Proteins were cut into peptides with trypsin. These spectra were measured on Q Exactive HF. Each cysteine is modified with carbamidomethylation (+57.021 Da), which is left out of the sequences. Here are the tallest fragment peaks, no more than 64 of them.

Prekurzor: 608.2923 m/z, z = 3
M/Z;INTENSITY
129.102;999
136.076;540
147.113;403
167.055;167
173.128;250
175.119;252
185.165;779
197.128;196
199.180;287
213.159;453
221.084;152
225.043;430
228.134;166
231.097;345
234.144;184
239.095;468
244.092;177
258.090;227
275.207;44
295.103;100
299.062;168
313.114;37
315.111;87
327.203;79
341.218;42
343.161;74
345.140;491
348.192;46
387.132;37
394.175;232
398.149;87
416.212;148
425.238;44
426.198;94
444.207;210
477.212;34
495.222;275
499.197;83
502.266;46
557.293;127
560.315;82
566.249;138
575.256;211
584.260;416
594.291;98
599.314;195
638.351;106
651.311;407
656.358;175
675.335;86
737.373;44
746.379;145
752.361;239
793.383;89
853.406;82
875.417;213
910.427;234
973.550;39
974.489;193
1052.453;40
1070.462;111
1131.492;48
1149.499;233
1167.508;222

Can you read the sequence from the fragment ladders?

Charge 3+ and m/z 608.2923 put the neutral mass of the precursor at 1821.855 Da.

Start at 19.018 (water plus a proton) and follow the y series from the C-terminus:
y1 147.113: +128.095 = K
y2 234.144: +87.031 = S
y3 394.175: +160.031 = C(+57.02)
y4 495.222: +101.047 = T
y5 594.291: +99.069 = V
y6 651.311: +57.020 = G
y7 752.361: +101.050 = T
y8 853.406: +101.045 = T
y9 910.427: +57.021 = G
y10 1070.462: +160.035 = C(+57.02)
y11 1167.508: +97.046 = P
Gap from the last y ion to MH+: 655.35 = a stretch of undetermined residues

b ions, from the N-terminus, starting at a proton (1.007):
b2 213.159: +212.152 = a gap that may be L/I + V (this step gives no order)
b? 557.293: +344.134 = a stretch of undetermined residues
b? 656.358: +99.065 = V

From these steps alone: <gap 212.152><gap 344.134>VPCGTTGVTCSK.

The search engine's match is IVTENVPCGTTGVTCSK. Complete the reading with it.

IV weighs 212.152, for the gap of 212.152.
TEN weighs 344.133, for the gap of 344.134.
The whole peptide comes to 1821.860 Da, against 1821.855 measured.

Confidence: 0.99
Peaks accounted for:
y1-H2O 129.102
y1 147.113
a2 185.165
b2 213.159
y2 234.144
PCG internal 315.111
ENV internal 343.161
TEN internal 345.140
y3 394.175
b4-H2O 425.238
VTEN internal 444.207
y4-H2O 477.212
y4 495.222
b5 557.293
y11-H2O²⁺ 575.256
y11²⁺ 584.260
y5 594.291
b6-H2O 638.351
y6 651.311
b6 656.358
y7 752.361
y8 853.406
y9 910.427
y10-H2O 1052.453
y10 1070.462
y11-H2O 1149.499
y11 1167.508